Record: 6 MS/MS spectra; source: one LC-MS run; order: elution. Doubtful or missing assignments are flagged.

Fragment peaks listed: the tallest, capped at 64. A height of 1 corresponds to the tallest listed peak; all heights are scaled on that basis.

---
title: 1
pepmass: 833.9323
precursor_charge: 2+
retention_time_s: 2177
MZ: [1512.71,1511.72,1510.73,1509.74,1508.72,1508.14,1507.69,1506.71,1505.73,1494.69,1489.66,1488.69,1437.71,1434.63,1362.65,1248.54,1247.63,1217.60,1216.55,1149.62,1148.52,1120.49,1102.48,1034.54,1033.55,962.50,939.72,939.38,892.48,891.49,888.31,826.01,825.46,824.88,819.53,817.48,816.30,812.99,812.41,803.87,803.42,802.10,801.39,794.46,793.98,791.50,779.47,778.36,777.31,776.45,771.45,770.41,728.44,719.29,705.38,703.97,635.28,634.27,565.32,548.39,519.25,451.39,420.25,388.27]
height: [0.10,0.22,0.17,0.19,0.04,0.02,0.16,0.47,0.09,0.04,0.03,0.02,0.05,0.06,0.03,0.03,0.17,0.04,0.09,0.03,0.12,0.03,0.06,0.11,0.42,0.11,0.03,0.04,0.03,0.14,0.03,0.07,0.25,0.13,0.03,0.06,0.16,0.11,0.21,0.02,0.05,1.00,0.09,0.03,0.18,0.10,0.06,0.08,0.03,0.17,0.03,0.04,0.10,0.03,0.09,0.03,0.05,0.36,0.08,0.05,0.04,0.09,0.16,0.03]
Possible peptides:
1) (+304.21)-DVDSAYM(+15.99)NK(+304.21) (45%)
2) (+304.21)-DVDSAM(+15.99)YNK(+304.21) (5%)
The order of two neighbouring residues is in doubt.
Peak assignments, taking the likeliest candidate:
420.25 b1
451.39 y1
519.25 b2
548.39 y2-NH3
565.32 y2
634.27 b3
635.28 b3 isotope
824.88 precursor-H2O++
1033.55 y6
1034.54 y6 isotope
1102.48 b7
1148.52 y7
1149.62 y7 isotope
1216.55 b8
1217.60 b8 isotope
1247.63 y8
1248.54 y8 isotope

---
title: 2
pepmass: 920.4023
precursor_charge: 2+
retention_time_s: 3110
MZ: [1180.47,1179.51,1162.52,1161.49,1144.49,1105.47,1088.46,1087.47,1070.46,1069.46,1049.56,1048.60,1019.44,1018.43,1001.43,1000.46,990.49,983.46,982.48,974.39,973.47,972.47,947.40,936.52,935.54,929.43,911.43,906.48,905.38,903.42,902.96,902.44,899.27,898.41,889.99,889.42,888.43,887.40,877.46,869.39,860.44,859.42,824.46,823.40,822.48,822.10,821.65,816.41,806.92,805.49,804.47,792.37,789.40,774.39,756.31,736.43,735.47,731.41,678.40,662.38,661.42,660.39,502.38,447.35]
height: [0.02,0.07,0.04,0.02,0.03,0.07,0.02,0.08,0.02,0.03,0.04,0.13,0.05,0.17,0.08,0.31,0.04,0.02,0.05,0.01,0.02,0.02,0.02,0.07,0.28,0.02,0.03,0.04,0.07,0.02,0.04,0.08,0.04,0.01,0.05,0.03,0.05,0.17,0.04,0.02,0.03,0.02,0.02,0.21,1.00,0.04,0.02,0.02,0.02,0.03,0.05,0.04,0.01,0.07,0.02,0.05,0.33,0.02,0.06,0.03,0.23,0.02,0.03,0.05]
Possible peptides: unassigned

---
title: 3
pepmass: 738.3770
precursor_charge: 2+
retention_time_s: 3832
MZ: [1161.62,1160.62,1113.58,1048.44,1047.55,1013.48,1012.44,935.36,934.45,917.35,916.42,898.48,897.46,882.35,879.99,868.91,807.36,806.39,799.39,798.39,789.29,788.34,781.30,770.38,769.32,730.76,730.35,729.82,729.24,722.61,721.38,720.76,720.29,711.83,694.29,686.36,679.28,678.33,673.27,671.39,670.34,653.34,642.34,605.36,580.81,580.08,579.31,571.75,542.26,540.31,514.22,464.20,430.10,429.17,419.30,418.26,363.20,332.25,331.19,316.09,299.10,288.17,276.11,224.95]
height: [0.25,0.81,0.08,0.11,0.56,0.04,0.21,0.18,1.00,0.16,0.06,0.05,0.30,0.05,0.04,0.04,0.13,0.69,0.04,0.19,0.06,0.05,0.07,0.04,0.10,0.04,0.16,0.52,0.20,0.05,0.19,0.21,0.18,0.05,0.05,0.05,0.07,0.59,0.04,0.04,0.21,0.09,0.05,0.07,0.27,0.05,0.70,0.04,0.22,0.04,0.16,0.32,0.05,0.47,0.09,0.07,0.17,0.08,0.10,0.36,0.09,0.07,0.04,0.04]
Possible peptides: not identified

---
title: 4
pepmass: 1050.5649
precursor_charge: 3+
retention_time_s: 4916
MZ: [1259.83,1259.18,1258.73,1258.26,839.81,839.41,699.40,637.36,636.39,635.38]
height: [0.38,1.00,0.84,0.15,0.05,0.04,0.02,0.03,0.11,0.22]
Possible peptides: no reliable match

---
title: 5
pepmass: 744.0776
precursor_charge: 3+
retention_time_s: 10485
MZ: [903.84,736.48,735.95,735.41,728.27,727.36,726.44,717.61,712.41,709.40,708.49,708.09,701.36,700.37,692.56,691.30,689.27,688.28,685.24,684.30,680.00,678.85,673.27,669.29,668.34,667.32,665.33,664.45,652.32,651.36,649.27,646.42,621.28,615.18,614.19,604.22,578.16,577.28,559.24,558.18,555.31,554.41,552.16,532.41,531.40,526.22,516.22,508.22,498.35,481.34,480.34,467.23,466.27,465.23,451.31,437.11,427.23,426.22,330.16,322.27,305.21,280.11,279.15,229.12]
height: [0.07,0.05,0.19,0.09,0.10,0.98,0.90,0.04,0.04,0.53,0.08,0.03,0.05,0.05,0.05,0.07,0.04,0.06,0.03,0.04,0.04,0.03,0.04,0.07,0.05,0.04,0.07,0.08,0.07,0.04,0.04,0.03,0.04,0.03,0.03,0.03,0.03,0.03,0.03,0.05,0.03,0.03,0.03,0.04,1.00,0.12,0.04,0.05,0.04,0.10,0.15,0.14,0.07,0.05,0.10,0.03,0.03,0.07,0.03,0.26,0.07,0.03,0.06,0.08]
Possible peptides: none found

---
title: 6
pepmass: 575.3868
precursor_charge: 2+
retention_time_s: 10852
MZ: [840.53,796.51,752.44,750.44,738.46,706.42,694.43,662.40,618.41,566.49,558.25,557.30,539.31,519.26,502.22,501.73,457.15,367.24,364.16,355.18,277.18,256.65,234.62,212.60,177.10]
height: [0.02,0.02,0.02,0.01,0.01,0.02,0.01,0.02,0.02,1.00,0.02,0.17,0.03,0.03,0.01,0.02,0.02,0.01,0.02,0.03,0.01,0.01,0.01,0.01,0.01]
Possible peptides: no reliable match

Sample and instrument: Sample from Homo sapiens. Proteolysis was carried out with trypsin. Dissociation method: CID. Fragments were measured at unit resolution, so match them within 0.5 m/z.